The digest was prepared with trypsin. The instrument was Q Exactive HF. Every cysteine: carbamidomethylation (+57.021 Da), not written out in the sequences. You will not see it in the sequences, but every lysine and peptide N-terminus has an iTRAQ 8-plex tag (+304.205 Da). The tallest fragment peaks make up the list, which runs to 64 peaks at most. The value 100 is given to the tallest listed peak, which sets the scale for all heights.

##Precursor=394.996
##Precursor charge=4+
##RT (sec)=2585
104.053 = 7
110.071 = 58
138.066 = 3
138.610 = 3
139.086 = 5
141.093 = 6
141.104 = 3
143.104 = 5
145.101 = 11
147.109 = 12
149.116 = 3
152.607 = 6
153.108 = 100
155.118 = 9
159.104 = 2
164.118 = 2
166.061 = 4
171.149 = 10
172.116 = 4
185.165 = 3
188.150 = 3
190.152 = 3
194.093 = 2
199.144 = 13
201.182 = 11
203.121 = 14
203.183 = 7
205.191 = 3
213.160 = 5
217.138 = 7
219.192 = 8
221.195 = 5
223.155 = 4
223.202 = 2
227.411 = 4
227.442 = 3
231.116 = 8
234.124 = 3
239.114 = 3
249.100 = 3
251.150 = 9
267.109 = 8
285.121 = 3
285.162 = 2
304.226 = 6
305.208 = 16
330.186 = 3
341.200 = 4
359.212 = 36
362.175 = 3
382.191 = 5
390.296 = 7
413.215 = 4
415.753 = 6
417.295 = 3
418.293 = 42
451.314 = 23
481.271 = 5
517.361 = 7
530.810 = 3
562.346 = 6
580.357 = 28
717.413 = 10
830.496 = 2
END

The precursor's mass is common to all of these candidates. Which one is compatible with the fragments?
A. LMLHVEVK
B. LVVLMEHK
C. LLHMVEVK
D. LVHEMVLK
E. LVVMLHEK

Option E: LVVMLHEK. Matching b and y ions: 2 for A, 7 for B, 2 for C, 4 for D and 10 for E.

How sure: 99%
Annotated peaks: 451.31 is y1+, 580.36 is y2+, 717.41 is y3+, 359.21 is y3++, 830.50 is y4+, 415.75 is y4++, 481.27 is y5++, 530.81 is y6++, 418.29 is b1+, 517.36 is b2+, 562.35 is y2-H2O+, 390.30 is a1+, 104.05 is imm M, 110.07 is imm H, 305.21 is intact tag